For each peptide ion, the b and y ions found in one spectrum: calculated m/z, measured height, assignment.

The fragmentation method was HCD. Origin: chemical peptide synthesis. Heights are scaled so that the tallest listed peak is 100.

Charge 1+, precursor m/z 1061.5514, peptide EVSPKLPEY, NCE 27
(654.382) 100 [b6]
(746.408) 23 [y6]
(541.298) 17 [b5]
(408.177) 12 [y3]
(521.261) 7 [y4]
(833.440) 6 [y7]
(880.477) 5 [b8]
(751.435) 3 [b7]
(316.150) 2 [b3]
(649.356) 2 [y5]

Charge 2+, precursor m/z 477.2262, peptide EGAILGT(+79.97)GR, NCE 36
(258.108) 100 [b3]
(187.071) 95 [b2]
(175.119) 86 [y1]
(232.140) 79 [y2]
(583.260) 73 [y5]
(470.176) 39 [y4]
(371.193) 12 [b4]
(696.344) 10 [y6]
(292.134) 8 [y5(2+)]

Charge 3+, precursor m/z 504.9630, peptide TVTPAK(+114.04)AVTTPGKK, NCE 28
(656.883) 100 [y12(2+)]
(606.359) 48 [y11(2+)]
(201.123) 25 [b2]
(631.377) 13 [y6]
(429.282) 11 [y4]
(302.171) 8 [b3]
(801.483) 6 [y8]
(557.833) 5 [y10(2+)]
(730.446) 4 [y7]
(530.330) 3 [y5]
(783.436) 3 [b7]
(522.314) 2 [y9(2+)]
(706.417) 2 [y13(2+)]
(147.113) 1 [y1]
(1043.621) 1 [y9]

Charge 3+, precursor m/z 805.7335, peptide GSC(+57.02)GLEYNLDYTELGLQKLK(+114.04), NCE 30
(800.499) 100 [y6]
(261.156) 36 [y1]
(502.335) 36 [y3]
(913.583) 33 [y7]
(630.393) 30 [y4]
(374.240) 22 [y2]
(743.477) 22 [y5]
(1042.625) 17 [y8]
(1143.673) 15 [y9]
(475.197) 12 [b5]
(604.240) 8 [b6]
(305.091) 7 [b3]
(362.113) 7 [b4]
(994.430) 7 [b9]
(1109.457) 7 [b10]
(1306.737) 7 [y10]
(971.002) 6 [y15(2+)]
(145.061) 5 [b2]
(457.295) 5 [y7(2+)]
(767.303) 5 [b7]
(400.753) 4 [y6(2+)]

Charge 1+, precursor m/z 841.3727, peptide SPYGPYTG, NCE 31
(437.203) 100 [y4]
(494.225) 79 [y5]
(405.177) 57 [b4]
(754.341) 40 [y7]
(348.155) 39 [b3]
(185.092) 37 [b2]
(665.293) 23 [b6]
(340.150) 22 [y3]
(657.288) 19 [y6]
(766.341) 16 [b7]
(177.087) 10 [y2]
(502.230) 9 [b5]

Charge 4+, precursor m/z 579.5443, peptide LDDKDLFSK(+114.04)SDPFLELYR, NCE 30
(580.309) 100 [y4]
(693.393) 56 [y5]
(451.266) 34 [y3]
(811.888) 22 [b13(2+)]
(338.182) 17 [y2]
(700.351) 17 [b6]
(847.420) 12 [b7]
(229.118) 10 [b2]
(469.261) 10 [y7(2+)]
(175.119) 9 [y1]
(689.828) 9 [b11(2+)]
(937.514) 8 [y7]
(587.267) 7 [b5]
(738.354) 7 [b12(2+)]
(840.461) 6 [y6]
(347.200) 5 [y5(2+)]
(934.452) 5 [b8]
(472.240) 3 [b4]
(868.430) 3 [b14(2+)]
(1139.573) 3 [y9]
(344.145) 2 [b3]
(691.359) 2 [y10(2+)]
(1052.541) 2 [y8]
(424.213) 1 [b7(2+)]
(808.409) 1 [y12(2+)]

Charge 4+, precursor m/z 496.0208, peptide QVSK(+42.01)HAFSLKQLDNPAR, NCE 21
(572.279) 100 [y5]
(648.857) 79 [b11(2+)]
(457.252) 55 [y4]
(584.827) 54 [b10(2+)]
(432.907) 52 [b11(3+)]
(343.209) 42 [y3]
(685.363) 36 [y6]
(390.221) 25 [b10(3+)]
(470.602) 14 [b12(3+)]
(172.108) 13 [y3(2+)]
(508.944) 12 [b13(3+)]
(813.421) 12 [y7]
(762.912) 11 [b13(2+)]
(705.399) 8 [b12(2+)]
(286.643) 7 [y5(2+)]
(228.134) 4 [b2]
(546.958) 4 [b14(3+)]
(175.119) 2 [y1]
(246.156) 2 [y2]
(407.214) 2 [y7(2+)]
(819.934) 2 [b14(2+)]
(941.516) 2 [y8]

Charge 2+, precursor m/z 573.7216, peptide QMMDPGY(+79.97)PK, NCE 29
(641.269) 100 [y5]
(244.166) 22 [y2]
(887.337) 18 [y7]
(756.296) 15 [y6]
(321.138) 11 [y5(2+)]
(260.106) 6 [b2]
(544.217) 6 [y4]
(487.195) 3 [y3]
(1018.377) 3 [y8]
(147.113) 2 [y1]
(391.147) 2 [b3]
(378.652) 1 [y6(2+)]
(903.278) 1 [b7]

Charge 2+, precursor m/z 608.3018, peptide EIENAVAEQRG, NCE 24
(560.279) 100 [y5]
(659.347) 57 [y6]
(489.242) 29 [y4]
(844.427) 29 [y8]
(973.470) 29 [y9]
(557.257) 14 [b5]
(730.384) 14 [y7]